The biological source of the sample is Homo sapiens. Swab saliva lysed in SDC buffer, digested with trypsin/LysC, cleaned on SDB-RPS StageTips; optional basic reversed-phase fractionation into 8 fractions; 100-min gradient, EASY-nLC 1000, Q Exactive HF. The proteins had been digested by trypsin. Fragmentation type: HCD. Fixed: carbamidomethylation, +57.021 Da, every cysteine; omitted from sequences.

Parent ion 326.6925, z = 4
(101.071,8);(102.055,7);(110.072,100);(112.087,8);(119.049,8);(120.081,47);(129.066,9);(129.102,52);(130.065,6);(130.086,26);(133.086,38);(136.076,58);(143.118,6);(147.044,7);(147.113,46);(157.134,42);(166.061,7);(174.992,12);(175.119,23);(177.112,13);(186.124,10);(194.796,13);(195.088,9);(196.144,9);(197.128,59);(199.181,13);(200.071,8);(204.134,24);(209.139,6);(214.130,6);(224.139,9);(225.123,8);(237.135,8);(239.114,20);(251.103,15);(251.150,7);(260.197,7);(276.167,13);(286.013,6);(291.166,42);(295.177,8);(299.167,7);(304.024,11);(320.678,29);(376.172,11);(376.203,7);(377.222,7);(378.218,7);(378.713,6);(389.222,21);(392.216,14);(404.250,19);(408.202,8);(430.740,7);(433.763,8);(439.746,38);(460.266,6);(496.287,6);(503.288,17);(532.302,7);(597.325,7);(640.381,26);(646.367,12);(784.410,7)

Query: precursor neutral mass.
It comes to 1302.741 Da, via (m/z − 1.00728) × 4.

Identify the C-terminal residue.
The residue is lysine (K).

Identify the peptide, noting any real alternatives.
1. QLAITHHVLSGK (near certain)

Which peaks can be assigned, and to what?
a1 101.071; Imm-H 110.072; y1-H2O 129.102; y1-NH3 130.086; y1 147.113; y2-H2O 186.124; y2 204.134; y6 3+ 214.130; b2-H2O 224.139; b2-NH3 225.123; y3 291.166; b3-H2O 295.177; internal-THH 376.172; y7 2+ 389.222; b7-H2O 2+ 392.216; y4 404.250; y8-H2O 2+ 430.740; y8 2+ 439.746; y9 2+ 496.287; y6 640.381; b6-H2O 646.367; b7-NH3 784.410

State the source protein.
UPF0696 protein C11orf68 (C11orf68, Q9H3H3), residues 158 to 169.

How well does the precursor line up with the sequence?
The computed m/z is 326.6925; the error is therefore +0.1 ppm.